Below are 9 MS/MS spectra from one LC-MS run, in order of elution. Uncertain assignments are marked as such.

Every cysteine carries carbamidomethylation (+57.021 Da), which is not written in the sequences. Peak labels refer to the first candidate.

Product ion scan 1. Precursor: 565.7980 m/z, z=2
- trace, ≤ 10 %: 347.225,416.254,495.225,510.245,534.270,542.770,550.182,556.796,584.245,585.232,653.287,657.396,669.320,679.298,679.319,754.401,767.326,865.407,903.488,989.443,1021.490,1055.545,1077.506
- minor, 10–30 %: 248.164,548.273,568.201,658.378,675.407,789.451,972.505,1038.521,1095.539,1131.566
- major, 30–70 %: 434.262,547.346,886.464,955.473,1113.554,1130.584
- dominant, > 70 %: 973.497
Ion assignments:
y2 +TK	248.164
y3 +V	347.225
y4 +S	434.262
y5 +I	547.346
y6 +Q	675.407
y7 +N	789.451
y8 +N	903.488
y9 +S(-h2o)	972.505
b6	584.245
y4-H2O	416.254
y6-H2O	657.396
y6-NH3	658.378
y8-NH3	886.464
y9-NH3	955.473
y10-H2O	1055.545
b7-H2O	679.319
b8-NH3	767.326
b9-H2O	865.407
precursor-H2O 2+	556.796
precursor	1130.584
Shortlist:
* GTS(-h2o)NNQISVTK: 0.60
* GT(-h2o)SNNQISVTK: 0.30

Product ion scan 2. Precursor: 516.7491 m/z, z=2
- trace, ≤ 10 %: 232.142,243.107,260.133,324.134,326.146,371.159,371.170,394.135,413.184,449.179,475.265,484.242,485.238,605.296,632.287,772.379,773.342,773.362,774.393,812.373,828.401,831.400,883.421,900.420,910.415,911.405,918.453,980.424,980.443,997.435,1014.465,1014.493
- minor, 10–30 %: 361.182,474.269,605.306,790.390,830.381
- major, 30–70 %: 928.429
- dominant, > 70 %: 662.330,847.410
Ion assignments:
y2 +GR	232.142
y3 +E	361.182
y4 +L	474.269
y5 +M	605.306
y6 +G	662.330
y7 +Q	790.390
y8 +G	847.410
y9 +A	918.453
b3 +NAG	243.107
b4 +Q	371.170
y7-H2O	772.379
y7-NH3	773.362
y8-NH3	830.381
y9-H2O	900.420
Shortlist:
* NAGQGMLEGR: 0.99

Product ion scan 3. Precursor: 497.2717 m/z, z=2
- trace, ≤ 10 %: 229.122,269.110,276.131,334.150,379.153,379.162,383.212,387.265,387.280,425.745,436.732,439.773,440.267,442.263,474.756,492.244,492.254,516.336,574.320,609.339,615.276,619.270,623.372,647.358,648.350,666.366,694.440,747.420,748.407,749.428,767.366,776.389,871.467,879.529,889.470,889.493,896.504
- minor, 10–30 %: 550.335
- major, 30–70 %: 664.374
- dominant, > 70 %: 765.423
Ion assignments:
y3 +IVR	387.265
y4 +Y	550.335
y5 +N	664.374
y6 +T	765.423
y6 2+	383.212
b2 +DI	229.122
y5-NH3	647.358
y6-H2O	747.420
y6-NH3	748.407
internal TNY	379.162
internal ITNY	492.244
Shortlist:
* DITNYIVR: 0.98

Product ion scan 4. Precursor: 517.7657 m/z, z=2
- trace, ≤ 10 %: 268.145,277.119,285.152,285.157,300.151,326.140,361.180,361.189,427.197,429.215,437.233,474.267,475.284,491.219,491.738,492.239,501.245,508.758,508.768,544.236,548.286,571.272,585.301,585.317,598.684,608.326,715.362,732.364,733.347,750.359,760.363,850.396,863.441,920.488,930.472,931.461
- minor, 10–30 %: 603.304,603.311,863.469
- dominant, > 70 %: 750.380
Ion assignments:
y3 +GER	361.180
y4 +I	474.267
y5 +E	603.311
y6 +F	750.380
y7 +I	863.469
y8 +G	920.488
b3 +NGI	285.157
y5-H2O	585.301
y6-H2O	732.364
y6-NH3	733.347
b5-NH3	544.236
precursor-H2O 2+	508.758
internal FE	277.119
Shortlist:
* NGIFEIGER: 0.99

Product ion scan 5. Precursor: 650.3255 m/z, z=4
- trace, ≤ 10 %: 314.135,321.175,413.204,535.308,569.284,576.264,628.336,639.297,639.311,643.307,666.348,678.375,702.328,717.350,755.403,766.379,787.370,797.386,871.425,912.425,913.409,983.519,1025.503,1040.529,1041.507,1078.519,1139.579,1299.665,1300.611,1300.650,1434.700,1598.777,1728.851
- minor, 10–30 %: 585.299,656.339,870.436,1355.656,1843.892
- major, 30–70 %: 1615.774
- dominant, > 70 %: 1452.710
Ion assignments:
y3 +SSK	321.175
y5 +TI	535.308
y6 +M	666.348
y7 +M	797.386
y8 +D	912.425
y9 +K	1040.529
y10 +V	1139.579
y12 +SQ(deam)	1355.656
y13 +P	1452.710
y14 +Y	1615.774
y15 +I	1728.851
y16 +D	1843.892
b5	585.299
b6 +A	656.339
b7 +V	755.403
b8 +D	870.436
b9 +I	983.519
y13-H2O	1434.700
b6-NH3	639.311
internal PSQ(deam)	314.135
internal PSQ(deam)V	413.204
Shortlist:
* NLKNDAVDIYPSQ(deam)VKDMMTISSK: 0.95

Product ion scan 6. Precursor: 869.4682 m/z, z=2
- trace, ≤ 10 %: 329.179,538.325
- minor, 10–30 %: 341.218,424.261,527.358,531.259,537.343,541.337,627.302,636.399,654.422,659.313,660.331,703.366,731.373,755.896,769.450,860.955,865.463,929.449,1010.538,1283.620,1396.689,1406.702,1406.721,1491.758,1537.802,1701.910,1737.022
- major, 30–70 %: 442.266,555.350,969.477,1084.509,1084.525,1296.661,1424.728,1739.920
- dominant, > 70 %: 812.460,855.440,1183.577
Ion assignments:
y5	531.259
y6 +Q	659.313
y8 +PV	855.440
y9 +N	969.477
y10 +D	1084.509
y11 +V	1183.577
y12 +I	1296.661
y13 +Q	1424.728
y14 +L	1537.802
b4	442.266
b5 +I	555.350
b6 +V	654.422
b7 +D	769.450
y13-H2O	1406.702
b5-H2O	537.343
b5-NH3	538.325
a5	527.358
precursor-NH3 2+	860.955
internal SLQ	329.179
internal QIV	341.218
Shortlist:
* LSLQIVDNPVQN(-nh3)GMVK: 0.65

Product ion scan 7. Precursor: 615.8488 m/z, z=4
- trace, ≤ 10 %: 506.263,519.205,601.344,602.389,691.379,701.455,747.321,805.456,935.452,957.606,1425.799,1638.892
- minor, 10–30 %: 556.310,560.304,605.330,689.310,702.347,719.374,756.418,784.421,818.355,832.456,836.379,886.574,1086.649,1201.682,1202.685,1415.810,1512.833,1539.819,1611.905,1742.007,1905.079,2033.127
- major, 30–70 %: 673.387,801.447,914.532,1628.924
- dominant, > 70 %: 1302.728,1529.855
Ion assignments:
y5	602.389
y6 +V	701.455
y8 +GK	886.574
y9 +A	957.606
y10 +E	1086.649
y11 +D	1201.682
y11 2+	601.344
y12 +T	1302.728
y13 +I	1415.810
y14 +N	1529.855
y15 +V	1628.924
y16 +L	1742.007
y17 +Y	1905.079
y19 +GA	2033.127
b6	556.310
b7 +Y	719.374
b8 +L	832.456
y14-NH3	1512.833
y15-NH3	1611.905
b7-NH3	702.347
a7	691.379
Shortlist:
* NLVTGAYLVNITDEAGKVVLN(deam)KK: 0.90

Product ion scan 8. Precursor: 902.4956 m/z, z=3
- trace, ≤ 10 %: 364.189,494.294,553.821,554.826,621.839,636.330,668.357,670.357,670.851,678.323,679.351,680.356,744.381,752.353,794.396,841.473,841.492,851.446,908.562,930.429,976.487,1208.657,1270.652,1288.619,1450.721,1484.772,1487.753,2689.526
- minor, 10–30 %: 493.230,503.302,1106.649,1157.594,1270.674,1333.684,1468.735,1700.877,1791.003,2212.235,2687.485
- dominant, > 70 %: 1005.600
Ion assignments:
y8	908.562
y9 +P	1005.600
y9 2+	503.302
y10 +T	1106.649
y10 2+	553.821
b3 +SIY	364.189
b4 +Q(deam)	493.230
b10	1157.594
b11 +I	1270.674
b12 2+ +S	679.351
b15 +ELT	1700.877
y9-H2O 2+	494.294
b12-H2O 2+	670.357
b12-NH3 2+	670.851
b13-H2O	1468.735
Shortlist:
* SIYQ(deam)PNKPIDISELTPGTYILTIK: 0.85

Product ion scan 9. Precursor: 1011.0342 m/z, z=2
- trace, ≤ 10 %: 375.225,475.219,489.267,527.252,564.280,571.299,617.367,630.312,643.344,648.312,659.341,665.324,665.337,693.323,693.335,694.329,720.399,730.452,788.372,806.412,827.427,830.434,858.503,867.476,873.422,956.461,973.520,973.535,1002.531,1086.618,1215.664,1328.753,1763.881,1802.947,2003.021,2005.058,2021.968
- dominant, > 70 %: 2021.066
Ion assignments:
y3 +DLK	375.225
y4 +N	489.267
y5 +K	617.367
y6 +I	730.452
y7 +Q	858.503
y8 +D	973.535
y9 +L	1086.618
y10 +E	1215.664
y11 +L	1328.753
y14 2+ +LYE	867.476
y15 +S(-h2o)	1802.947
b5	564.280
b6 +E	693.323
b7 +L	806.412
y12-H2O 2+	720.399
precursor-NH3 2+	1002.531
precursor	2021.066
Shortlist:
* AFS(-h2o)LYELELDQIKNDLK: 0.85
* AFSLYE(-h2o)LELDQIKNDLK: 0.05

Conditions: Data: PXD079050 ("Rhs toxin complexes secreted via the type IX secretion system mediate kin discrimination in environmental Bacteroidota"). This one is from Chryseobacterium nematophagum. Sample details: material: culture supernatant (secreted proteins); genotype: wild type; time: overnight culture; extract: TCA precipitation. The proteins had been digested by trypsin. Acquisition instrument: timsTOF HT.